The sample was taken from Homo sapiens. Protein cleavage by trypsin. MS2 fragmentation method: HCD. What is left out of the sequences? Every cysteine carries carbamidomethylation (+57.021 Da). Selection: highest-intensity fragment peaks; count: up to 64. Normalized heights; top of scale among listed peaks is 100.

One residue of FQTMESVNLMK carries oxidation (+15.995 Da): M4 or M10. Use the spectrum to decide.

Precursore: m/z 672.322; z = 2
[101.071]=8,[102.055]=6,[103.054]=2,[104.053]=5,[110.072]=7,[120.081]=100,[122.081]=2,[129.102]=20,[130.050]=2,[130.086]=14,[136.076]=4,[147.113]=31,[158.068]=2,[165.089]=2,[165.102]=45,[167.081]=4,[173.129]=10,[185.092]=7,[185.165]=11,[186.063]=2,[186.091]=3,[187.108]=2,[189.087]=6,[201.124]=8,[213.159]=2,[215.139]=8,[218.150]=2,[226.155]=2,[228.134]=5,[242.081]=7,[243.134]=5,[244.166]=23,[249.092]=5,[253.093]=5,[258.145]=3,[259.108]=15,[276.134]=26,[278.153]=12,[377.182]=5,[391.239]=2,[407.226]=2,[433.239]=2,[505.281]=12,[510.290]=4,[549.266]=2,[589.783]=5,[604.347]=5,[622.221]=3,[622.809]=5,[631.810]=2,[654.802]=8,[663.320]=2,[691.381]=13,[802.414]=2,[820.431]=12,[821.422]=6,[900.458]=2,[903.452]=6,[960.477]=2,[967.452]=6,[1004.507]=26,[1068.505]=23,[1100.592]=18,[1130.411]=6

ion(s): y2 at 278.153, y4 at 505.281 and y6 at 691.381 | fits: M4 | does not fit: M10. The modification lies on M4, hence FQTM[Oxidation]ESVNLMK.

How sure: 0.99
Peak identities:
- y1, 147.113
- y2, 278.153
- y3, 391.239
- y4, 505.281
- y5, 604.347
- y6, 691.381
- y7, 820.431
- y8, 967.452
- y9, 1068.505
- b2, 276.134
- b3, 377.182
- y1-H2O, 129.102
- y1-NH3, 130.086
- y7-H2O, 802.414
- y9-CH4SO, 1004.507
- y10-H2O^2+, 589.783
- b2-NH3, 259.108
- p-H2O^2+, 663.320
- internal-SV, 187.108
- internal-NL, 228.134
- internal-TM[Oxidation], 249.092
- immonium Q, 101.071
- immonium E, 102.055
- immonium M, 104.053
- immonium F, 120.081